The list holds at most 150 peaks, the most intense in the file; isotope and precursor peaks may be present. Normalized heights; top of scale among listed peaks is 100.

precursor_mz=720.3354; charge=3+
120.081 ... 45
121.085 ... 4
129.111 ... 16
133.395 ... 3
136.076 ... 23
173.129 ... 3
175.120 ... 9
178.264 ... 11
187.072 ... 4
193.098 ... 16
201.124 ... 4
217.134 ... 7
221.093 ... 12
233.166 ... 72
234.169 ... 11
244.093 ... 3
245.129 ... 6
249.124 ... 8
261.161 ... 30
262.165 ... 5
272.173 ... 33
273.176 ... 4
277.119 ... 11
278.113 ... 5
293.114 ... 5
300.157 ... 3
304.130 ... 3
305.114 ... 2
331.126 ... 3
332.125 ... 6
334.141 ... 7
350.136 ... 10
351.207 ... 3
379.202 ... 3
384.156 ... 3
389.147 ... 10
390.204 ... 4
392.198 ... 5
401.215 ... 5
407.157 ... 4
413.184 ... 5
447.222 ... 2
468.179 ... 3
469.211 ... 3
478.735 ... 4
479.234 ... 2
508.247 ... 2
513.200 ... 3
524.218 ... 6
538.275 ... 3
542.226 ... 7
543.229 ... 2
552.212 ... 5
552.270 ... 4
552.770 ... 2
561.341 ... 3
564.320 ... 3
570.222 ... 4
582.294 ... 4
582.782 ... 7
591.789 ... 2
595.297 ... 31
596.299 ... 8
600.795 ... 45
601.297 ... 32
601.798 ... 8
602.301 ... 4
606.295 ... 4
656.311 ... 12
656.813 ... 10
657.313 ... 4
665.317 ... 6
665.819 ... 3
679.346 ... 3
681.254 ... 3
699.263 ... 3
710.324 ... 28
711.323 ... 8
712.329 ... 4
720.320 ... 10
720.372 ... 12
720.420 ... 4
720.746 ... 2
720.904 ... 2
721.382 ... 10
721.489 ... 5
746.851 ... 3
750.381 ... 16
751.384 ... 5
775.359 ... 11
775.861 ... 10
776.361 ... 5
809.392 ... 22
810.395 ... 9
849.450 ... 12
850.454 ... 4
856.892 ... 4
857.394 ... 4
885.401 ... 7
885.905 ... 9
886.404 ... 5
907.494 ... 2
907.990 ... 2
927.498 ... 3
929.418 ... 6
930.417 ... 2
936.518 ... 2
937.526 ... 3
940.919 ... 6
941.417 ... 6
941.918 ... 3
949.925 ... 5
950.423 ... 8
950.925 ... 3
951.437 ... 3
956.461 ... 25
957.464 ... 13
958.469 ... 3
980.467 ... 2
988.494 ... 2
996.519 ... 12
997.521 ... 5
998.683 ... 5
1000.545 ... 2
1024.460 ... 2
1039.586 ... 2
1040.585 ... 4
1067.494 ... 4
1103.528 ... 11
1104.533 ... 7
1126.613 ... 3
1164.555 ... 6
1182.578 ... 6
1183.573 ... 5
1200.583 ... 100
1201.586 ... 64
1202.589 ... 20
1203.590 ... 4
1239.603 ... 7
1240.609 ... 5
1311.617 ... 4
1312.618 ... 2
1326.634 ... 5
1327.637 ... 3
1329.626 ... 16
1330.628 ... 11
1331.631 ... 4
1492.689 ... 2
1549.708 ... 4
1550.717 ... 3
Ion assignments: 175.12: y1; 272.17: y2; 401.22: y3; 538.28: y4; 595.30: y5; 710.32: y6; 809.39: y7; 956.46: y8; 478.74: y8++; 1103.53: y9; 552.27: y9++; 1200.58: y10; 600.80: y10++; 1329.63: y11; 665.32: y11++; 1492.69: y12; 746.85: y12++; 1549.71: y13; 775.36: y13++; 856.89: y14++; 885.40: y15++; 949.93: y16++; 261.16: b2; 390.20: b3; 447.22: b4; 1182.58: y10-H2O; 591.79: y10-H2O++; 1311.62: y11-H2O; 656.31: y11-H2O++; 940.92: y16-H2O++; 233.17: a2; 187.07: internal EG; 193.10: internal GY-CO; 217.13: internal PF-CO; 221.09: internal GY; 245.13: internal PF; 249.12: internal FE-CO; 277.12: internal FE; 278.11: internal GYG; 293.11: internal YE; 332.13: internal EGY-H2O; 334.14: internal FEG; 350.14: internal EGY; 384.16: internal YGY; 392.20: internal PFF; 407.16: internal EGYG; 513.20: internal YGYE; 606.30: internal PFFVD; 120.08: Imm-F; 136.08: Imm-Y; 121.09: Imm-F iso1; 234.17: a2 iso1; 262.17: b2 iso1; 273.18: y2 iso1; 479.23: y8++ iso1; 552.77: y9++ iso1; 596.30: y5 iso1; 601.30: y10++ iso1; 601.80: y10++ iso2; 602.30: y10++ iso3; 656.81: y11-H2O++ iso1; 657.31: y11-H2O++ iso2; 665.82: y11++ iso1; 711.32: y6 iso1; 712.33: y6 iso2; 775.86: y13++ iso1; 776.36: y13++ iso2; 810.40: y7 iso1; 857.39: y14++ iso1; 885.91: y15++ iso1; 886.40: y15++ iso2; 941.42: y16-H2O++ iso1; 941.92: y16-H2O++ iso2; 950.42: y16++ iso1; 950.93: y16++ iso2; 957.46: y8 iso1; 958.47: y8 iso2; 1104.53: y9 iso1; 1183.57: y10-H2O iso1; 1201.59: y10 iso1; 1202.59: y10 iso2; 1203.59: y10 iso3; 1312.62: y11-H2O iso1; 1330.63: y11 iso1; 1331.63: y11 iso2; 1550.72: y13 iso1
Top candidate: LFEGYGYEPFFVDGHEPR
Posterior probability: 99%
Modified residues: none
Calculated monoisotopic mass: 2157.9796 Da
Precursor error: +2.2 ppm
Matched intensity: 77%
Bonds covered: 16 of 17
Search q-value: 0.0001
Protein match: Probable phosphoketolase (RHE_CH03442, Q2K4N7)
Protein's organism: Rhizobium etli
Measured neutral mass: 2157.984 Da
Residues the ladder does not order: L1-F2

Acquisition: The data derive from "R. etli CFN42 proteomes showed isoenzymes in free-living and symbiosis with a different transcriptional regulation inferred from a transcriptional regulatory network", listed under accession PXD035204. In terms of species, the sample is from Rhizobium etli CFN 42. Recorded for this sample: strain: CFN42; material: free-living cells; setting: free-living culture; time: 6 h growth; medium: minimal medium with ammonium chloride and succinate. Proteolysis was carried out with trypsin. Instrument: LTQ; fragmentation: HCD.